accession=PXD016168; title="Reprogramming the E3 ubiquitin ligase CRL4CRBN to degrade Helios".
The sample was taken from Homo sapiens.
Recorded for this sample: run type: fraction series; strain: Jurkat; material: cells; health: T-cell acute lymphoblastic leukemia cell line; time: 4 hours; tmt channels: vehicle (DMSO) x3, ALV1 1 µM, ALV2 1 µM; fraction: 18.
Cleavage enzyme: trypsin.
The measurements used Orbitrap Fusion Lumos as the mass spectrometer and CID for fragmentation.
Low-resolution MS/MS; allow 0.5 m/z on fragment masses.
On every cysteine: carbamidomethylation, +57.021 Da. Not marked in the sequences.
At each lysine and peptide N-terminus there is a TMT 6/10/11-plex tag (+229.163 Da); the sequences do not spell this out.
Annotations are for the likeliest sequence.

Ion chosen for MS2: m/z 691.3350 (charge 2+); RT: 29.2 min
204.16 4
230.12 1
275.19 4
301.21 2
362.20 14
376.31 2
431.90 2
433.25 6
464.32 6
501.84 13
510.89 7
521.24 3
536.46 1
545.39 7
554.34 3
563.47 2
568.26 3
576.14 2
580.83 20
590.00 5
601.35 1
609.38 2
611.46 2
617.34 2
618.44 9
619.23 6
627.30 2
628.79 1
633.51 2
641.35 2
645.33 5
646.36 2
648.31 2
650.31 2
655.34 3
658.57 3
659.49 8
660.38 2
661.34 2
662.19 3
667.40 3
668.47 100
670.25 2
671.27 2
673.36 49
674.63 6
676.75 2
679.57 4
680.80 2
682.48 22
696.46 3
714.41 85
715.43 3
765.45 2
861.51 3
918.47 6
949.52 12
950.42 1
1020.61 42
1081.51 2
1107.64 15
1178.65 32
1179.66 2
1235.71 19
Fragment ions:
204.16 → y2
275.19 → y3
362.20 → y4
433.25 → y5
617.34 → y7
714.41 → y8
861.51 → y9
918.47 → y10
1081.51 → y11
464.32 → b2
521.24 → b3
668.47 → b4
765.45 → b5
949.52 → b7
1020.61 → b8
1107.64 → b9
1178.65 → b10
1235.71 → b11
696.46 → y8-18
682.48 → precursor-18^2
715.43 → y8 M+1
950.42 → b7 M+1
1179.66 → b10 M+1
Proposed sequence: AYGM(ox)PPSASAGQ
Confidence: 0.99
Modifications: oxidation on M4
Intensity explained: 66%
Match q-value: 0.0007
Taxon: Homo sapiens
Precursor neutral mass: 1380.655 Da
Specificity: one end was not made by the enzyme